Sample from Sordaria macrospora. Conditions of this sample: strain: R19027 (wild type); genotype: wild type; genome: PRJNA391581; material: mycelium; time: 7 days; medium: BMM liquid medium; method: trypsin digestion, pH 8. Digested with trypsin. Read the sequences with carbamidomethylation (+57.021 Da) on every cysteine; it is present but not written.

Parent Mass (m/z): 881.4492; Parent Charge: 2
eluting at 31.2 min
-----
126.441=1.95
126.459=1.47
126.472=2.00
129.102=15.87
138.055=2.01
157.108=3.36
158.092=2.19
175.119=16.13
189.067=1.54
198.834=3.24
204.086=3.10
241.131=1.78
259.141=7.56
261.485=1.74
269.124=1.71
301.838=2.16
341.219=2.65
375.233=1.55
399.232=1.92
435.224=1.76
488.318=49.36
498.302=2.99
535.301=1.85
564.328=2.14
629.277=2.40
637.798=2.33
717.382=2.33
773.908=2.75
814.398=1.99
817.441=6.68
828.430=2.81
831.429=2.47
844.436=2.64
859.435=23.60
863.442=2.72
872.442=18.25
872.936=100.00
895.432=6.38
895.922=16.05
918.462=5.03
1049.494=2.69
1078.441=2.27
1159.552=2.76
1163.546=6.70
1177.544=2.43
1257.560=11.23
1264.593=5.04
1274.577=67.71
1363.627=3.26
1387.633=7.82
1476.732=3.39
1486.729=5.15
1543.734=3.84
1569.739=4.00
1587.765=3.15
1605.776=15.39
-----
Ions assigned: y1 = 175.12, y3 = 375.23, y4 = 488.32, y6 = 717.38, y7 = 831.43, y8 = 918.46, y9 = 1049.49, y10 = 1163.55, y11 = 1264.59, y13 = 1476.73, y14 = 1605.78, b3 = 399.23, b4 = 498.30, b7 = 844.44, b10 = 1159.55, b11 = 1274.58, b11²⁺ = 637.80, b13 = 1486.73, b14 = 1587.77, y1-H2O = 157.11, y1-NH3 = 158.09, y2-NH3 = 259.14, y7-NH3 = 814.40, b2-NH3 = 269.12, b11-NH3 = 1257.56, b11-NH3²⁺ = 629.28, prec-H2O²⁺ = 872.44, prec-NH3²⁺ = 872.94
Best hit: REIVTNMSNNDLVTR
ID confidence: firm
Modifications: none
Molecular formula: C71H124N24O26S
Matched intensity: 73%
Protein's organism: Sordaria macrospora
Precursor neutral mass: 1760.884 Da